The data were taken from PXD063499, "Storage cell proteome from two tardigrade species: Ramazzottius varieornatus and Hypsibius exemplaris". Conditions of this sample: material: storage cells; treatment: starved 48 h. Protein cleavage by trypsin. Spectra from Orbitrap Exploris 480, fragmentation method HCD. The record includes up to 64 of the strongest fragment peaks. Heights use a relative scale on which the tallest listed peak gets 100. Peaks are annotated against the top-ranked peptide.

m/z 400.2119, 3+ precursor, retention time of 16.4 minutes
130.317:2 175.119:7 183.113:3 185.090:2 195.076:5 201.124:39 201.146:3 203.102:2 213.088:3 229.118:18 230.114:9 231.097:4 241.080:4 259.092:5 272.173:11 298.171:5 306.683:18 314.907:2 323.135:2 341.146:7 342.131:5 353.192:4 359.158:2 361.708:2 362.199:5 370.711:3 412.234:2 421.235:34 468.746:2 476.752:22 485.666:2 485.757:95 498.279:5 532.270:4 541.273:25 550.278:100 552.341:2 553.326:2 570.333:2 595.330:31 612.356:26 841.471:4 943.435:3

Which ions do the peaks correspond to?
550.278,y9(2+)
485.757,y8(2+)
201.124,a2
421.235,y7(2+)
595.330,y5-NH3
612.356,y5
541.273,y9-H2O(2+)
476.752,y8-H2O(2+)
306.683,y5(2+)
229.118,b2
272.173,y2
230.114,TQ internal
341.146,ETQ-H2O internal
175.119,y1
362.199,y6-NH3(2+)
298.171,y5-NH3(2+)
259.092,EE internal
498.279,y4-NH3
841.471,y7
231.097,ET internal
241.080,EE-H2O internal
370.711,y6(2+)
213.088,ET-H2O internal
361.708,y6-H2O(2+)
412.234,y7-H2O(2+)
359.158,ETQ internal
185.090,PS internal
203.102,ET-CO internal

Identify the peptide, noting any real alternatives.
* VEETQPSRPR (almost certain)

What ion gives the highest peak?
The ion observed at m/z 550.278 is y9(2+). It represents the last 9 residues (EETQPSRPR), charge 2+.

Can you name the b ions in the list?
b2.

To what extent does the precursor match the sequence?
The error is +3.1 ppm, given a calculated m/z of 400.2107.

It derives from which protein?
Vitellogenin domain-containing protein (RvY_01091-1, A0A1D1UL60, Ramazzottius varieornatus), residues 550 to 559.